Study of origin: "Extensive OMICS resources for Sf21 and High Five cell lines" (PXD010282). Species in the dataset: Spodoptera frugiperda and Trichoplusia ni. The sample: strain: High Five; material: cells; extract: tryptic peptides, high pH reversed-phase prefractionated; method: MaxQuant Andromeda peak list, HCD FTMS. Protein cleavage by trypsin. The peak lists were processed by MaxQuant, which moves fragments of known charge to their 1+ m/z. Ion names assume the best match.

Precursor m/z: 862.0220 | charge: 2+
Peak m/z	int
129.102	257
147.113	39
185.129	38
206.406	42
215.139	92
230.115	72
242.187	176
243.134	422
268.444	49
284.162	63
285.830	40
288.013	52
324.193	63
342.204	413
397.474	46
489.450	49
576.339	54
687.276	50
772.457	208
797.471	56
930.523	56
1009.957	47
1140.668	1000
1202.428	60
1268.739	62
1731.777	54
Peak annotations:
147.11	y(1) +K
576.34	y(5)
772.46	y(7) +PV
930.52	y(9) +GT
1140.67	y(11) +PL
1268.74	y(12) +K
243.13	b(2) +EL
342.20	b(3) +V
129.10	y(1)-H2O
324.19	b(3)-H2O
215.14	a(2)
230.12	internal-TQ
242.19	internal-LK
284.16	internal-PVS
Ranking:
1) ELVLKPLGTPVSLTQK	99%
Formula: C79H139N19O23
Error: +0.2 ppm
Share of listed intensity explained: 84%
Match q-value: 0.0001
Source protein: GPI transamidase component PIG-T (LOC113497015, A0A7E5VVE1)
Residues: 532-547
Stretches of unproven order: E1-L2, P6-L7, G8-T9, P10-V11, S12-Q15